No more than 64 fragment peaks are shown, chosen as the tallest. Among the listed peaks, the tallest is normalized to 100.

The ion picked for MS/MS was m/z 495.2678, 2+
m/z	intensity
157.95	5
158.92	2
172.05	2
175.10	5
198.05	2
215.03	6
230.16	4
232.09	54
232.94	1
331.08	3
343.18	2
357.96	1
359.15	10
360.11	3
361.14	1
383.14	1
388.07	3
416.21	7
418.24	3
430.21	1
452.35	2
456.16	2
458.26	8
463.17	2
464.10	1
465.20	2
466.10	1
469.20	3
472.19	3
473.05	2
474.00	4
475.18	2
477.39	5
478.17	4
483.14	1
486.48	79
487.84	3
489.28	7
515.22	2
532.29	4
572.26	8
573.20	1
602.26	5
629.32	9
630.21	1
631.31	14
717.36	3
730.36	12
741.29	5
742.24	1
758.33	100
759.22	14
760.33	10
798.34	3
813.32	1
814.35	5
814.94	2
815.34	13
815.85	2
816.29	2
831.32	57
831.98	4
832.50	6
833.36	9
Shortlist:
* (tmt)-EVNGEGR [very strong, 99%]
Modified residues: a TMT 6/10/11-plex tag on the N-terminus
Monoisotopic mass: 988.5141 Da
Source protein: Thioredoxin/glutathione peroxidase BtuE (btuE, P06610)
Residues: 98-104
Peak labels: 175.10 -> y1+, 232.09 -> y2+, 418.24 -> y4+, 532.29 -> y5+, 631.31 -> y6+, 359.15 -> b1+, 458.26 -> b2+, 572.26 -> b3+, 629.32 -> b4+, 758.33 -> b5+, 815.34 -> b6+, 157.95 -> y1-NH3+, 215.03 -> y2-NH3+, 741.29 -> b5-NH3+, 798.34 -> b6-NH3+, 730.36 -> a5+, 486.48 -> precursor-H2O++, 360.11 -> b1+ 13C, 573.20 -> b3+ 13C, 630.21 -> b4+ 13C, 742.24 -> b5-NH3+ 13C, 759.22 -> b5+ 13C

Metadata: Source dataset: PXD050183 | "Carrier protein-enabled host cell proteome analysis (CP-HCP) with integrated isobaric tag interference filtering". Taxon: Escherichia coli. enzyme=trypsin. The mass spectrometer used was Orbitrap Fusion, with CID as the fragmentation method. Fragment tolerance: 0.5 m/z.